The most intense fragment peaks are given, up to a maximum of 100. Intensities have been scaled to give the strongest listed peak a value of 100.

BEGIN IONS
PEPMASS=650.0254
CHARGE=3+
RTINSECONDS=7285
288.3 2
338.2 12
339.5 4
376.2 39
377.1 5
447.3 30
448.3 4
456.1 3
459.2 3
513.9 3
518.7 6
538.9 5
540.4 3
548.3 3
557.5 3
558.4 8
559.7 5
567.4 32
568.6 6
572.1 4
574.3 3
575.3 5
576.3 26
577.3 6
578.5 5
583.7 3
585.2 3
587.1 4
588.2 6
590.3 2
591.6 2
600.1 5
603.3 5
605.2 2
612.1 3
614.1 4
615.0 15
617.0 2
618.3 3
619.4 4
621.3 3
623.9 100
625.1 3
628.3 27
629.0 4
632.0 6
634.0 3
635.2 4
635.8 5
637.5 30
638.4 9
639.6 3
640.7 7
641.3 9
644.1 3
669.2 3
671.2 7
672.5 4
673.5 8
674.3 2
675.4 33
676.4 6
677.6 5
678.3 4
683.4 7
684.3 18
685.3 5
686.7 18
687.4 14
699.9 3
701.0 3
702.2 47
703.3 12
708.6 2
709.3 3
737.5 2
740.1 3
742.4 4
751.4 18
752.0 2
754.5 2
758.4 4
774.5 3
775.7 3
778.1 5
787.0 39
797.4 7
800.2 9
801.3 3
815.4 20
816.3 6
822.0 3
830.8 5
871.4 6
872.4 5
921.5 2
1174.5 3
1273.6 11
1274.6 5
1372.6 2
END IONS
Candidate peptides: {"ESAPFAVIGSNTVVEAK[TMT6plex]": "99%"}
Chemical formula: C84[13C]4H143N20[15N]O28
Calculated monoisotopic mass: 1947.0516 Da
Precursor error: +1.4 ppm
Matched intensity: 69%
Backbone bonds with an ion: 9 of 16
Source protein: Septin-5 (SEPTIN5, Q99719)
Residues: 240-256
Measured neutral mass: 1947.054 Da
Order taken from the database: E1-A6, S10-T12
Peak identities:
376.2	y1
447.3	y2
576.3	y3
675.4	y4
338.2	y4++
774.5	y5
538.9	y8++
567.4	y9++
623.9	y10++
673.5	y11++
603.3	b6
702.2	b7
815.4	b8
1174.5	b12
1273.6	b13
637.5	b13++
1372.6	b14
686.7	b14++
751.4	b15++
787.0	b16++
615.0	y10-H2O++
585.2	b6-H2O
684.3	b7-H2O
797.4	b8-H2O
628.3	b13-H2O++
558.4	y9-H2O++ or y3-H2O
377.1	y1 isotope
448.3	y2 isotope
577.3	y3 isotope
676.4	y4 isotope
685.3	b7-H2O isotope
703.3	b7 isotope
816.3	b8 isotope
1274.6	b13 isotope

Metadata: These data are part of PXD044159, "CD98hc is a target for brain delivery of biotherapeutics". Sample: Homo sapiens. Protease for the digest: trypsin. MS/MS on Orbitrap Fusion, fragmentation by CID. The fragment scans are low resolution (about ±0.5 m/z).